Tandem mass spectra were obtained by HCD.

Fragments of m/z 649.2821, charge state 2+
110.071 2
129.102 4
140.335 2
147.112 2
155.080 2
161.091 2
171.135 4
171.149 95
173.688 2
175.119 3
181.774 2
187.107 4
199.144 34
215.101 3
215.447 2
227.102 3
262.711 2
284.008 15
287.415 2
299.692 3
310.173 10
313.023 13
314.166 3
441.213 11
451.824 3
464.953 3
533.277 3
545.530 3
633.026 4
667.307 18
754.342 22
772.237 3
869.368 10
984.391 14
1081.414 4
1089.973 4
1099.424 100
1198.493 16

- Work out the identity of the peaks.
  147.11 y1 +K, 310.17 y2 +Y, 441.21 y3 +M, 667.31 y5 +PE, 754.34 y6 +S, 869.37 y7 +D, 984.39 y8 +D, 1099.42 y9 +D, 1198.49 y10 +V, 199.14 b2 +VV, 314.17 b3 +D, 129.10 y1-H2O, 1081.41 y9-H2O, 171.15 a2, 187.11 int(VD-CO), 215.10 int(VD), 227.10 int(PE)

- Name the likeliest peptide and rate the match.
  1. VVDDDSPEMYK - 99%

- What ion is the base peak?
  At m/z 1099.424: y9, corresponding to the last 9 residues (DDDSPEMYK), charge 1+.

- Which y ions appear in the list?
  y1, y2, y3, y5, y6, y7, y8, y9 and y10.